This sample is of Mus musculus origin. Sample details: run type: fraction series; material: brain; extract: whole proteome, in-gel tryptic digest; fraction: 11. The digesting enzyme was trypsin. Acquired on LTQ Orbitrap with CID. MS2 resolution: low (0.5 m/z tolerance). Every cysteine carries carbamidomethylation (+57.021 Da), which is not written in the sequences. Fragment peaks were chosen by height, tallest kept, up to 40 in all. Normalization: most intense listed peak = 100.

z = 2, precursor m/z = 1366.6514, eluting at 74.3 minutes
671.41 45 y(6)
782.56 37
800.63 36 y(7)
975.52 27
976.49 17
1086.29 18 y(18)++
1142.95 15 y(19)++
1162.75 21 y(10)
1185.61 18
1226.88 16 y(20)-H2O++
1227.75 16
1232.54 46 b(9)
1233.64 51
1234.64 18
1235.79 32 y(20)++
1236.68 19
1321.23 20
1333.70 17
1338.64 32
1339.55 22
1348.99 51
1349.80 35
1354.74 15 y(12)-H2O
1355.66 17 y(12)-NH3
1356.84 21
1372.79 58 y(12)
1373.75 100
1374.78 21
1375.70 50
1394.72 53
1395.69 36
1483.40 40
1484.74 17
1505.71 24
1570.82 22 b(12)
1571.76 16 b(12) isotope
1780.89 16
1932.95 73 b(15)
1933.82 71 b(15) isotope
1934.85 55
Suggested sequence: YVWLVYEQEQPLSCDEPILSNK + a sodium ion in place of a proton (+21.982 Da) (site open)
Confidence in the match: toss-up, 40%
Neutral mass: 2731.288 Da